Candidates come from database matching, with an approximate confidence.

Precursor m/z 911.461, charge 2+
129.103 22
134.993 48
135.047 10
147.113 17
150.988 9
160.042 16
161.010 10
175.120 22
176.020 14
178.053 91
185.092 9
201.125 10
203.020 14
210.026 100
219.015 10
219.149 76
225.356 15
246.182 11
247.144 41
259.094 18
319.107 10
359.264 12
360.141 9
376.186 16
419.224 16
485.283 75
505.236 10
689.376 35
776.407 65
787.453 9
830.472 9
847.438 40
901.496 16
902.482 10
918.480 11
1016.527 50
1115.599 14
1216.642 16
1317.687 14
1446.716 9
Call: FVEETTVDNGEELIVK - almost certain, 99%
Modifications: none
Formula: C80H128N18O30
Monoisotopic mass: 1820.9044 Da
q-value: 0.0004
From protein: Pre-rRNA-processing protein RIX1 (RIX1, P38883)
Species: Saccharomyces cerevisiae
Observed mass: 1820.907 Da
Order not fixed by the main ion series: F1-V2, G10-L13
Ion assignments:
- 129.103: y1-H2O
- 147.113: y1
- 219.149: a2
- 246.182: y2
- 247.144: b2
- 359.264: y3
- 360.141: int EET
- 376.186: b3
- 505.236: b4
- 787.453: y7
- 901.496: y8
- 1016.527: y9
- 1115.599: y10
- 1216.642: y11
- 1317.687: y12
- 1446.716: y13

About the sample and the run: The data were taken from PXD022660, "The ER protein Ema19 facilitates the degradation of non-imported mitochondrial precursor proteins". Species in the dataset: Chlamydomonas reinhardtii and Saccharomyces cerevisiae. Protein digestion was performed with trypsin. Spectrometer: Q Exactive HF. Multiply charged fragments may be listed at their singly charged m/z, since the data were charge-deconvoluted.